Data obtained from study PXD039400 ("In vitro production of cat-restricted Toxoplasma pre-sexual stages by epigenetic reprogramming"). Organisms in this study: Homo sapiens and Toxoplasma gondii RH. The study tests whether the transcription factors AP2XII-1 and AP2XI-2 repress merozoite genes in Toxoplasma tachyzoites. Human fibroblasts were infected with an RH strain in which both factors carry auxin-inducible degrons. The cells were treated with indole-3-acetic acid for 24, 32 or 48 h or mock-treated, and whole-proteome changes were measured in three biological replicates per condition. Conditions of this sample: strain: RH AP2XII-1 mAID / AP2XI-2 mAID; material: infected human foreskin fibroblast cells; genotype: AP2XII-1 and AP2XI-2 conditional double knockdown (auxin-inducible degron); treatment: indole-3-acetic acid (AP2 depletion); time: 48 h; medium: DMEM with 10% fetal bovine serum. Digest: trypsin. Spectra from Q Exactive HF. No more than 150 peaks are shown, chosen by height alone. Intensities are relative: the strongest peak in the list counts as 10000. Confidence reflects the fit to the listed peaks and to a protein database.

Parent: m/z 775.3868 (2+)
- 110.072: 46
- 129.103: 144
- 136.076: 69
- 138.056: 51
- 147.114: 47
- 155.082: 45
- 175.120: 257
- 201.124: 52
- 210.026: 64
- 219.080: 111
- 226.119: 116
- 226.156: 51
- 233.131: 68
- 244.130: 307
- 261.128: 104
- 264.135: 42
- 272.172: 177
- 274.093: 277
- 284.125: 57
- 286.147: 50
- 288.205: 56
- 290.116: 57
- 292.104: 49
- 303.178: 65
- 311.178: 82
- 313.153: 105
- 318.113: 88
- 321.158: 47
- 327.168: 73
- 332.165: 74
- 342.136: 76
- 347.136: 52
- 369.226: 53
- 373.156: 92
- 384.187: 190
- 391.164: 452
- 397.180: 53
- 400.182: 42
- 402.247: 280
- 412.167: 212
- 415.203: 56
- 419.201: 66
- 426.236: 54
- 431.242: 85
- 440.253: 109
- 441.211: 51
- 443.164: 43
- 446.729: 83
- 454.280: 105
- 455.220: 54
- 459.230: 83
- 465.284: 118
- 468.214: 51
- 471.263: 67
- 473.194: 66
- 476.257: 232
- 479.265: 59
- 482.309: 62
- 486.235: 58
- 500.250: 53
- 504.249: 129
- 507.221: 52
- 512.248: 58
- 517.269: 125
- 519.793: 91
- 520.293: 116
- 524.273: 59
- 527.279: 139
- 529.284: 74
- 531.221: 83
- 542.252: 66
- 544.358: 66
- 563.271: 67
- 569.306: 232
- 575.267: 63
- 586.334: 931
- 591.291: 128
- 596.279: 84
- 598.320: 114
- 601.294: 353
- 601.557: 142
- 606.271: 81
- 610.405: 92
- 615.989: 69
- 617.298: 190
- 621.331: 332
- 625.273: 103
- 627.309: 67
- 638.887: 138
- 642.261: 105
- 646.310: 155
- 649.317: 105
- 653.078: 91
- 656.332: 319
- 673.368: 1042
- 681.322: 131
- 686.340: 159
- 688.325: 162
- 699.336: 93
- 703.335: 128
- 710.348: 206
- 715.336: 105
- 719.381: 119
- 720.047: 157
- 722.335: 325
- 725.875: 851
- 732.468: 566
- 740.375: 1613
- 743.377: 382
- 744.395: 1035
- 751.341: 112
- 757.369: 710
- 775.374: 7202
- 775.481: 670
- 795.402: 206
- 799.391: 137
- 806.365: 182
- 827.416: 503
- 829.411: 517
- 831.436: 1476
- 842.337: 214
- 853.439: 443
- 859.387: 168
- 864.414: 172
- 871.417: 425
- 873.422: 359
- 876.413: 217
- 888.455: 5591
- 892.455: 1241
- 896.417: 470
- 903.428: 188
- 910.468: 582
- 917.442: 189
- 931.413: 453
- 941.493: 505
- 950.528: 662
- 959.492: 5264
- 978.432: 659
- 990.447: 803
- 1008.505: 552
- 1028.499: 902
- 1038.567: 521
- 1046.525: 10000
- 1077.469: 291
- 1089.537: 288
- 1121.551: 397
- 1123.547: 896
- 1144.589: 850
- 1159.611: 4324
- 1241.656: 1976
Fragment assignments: 155.082 b2-H2O; 175.120 y1; 201.124 internal LS; 219.080 internal AM(+15.99); 226.119 b3-H2O; 233.131 internal M(+15.99)L-CO; 244.130 b3; 261.128 internal M(+15.99)L; 290.116 internal AAM(+15.99); 313.153 internal PSGA; 327.168 b4-CH4SO; 332.165 internal AM(+15.99)L; 373.156 b4-H2O; 391.164 b4; 402.247 y4; 419.201 internal AM(+15.99)LS; 440.253 b5-CH4SO; 471.263 y5-H2O; 476.257 a5; 486.235 b5-H2O; 504.249 b5; 569.306 y6-NH3; 586.334 y6; 598.320 b7-CH4SO; 656.332 y7-NH3; 673.368 y7; 744.395 y8; 806.365 b9; 831.436 y9; 888.455 y10; 941.493 y11-H2O; 959.492 y11; 1046.525 y12; 1159.611 y13
Candidate sequences: {"TAAM(+15.99)LSAGSASPSGAVR": "99%"}
Precursor neutral mass: 1548.759 Da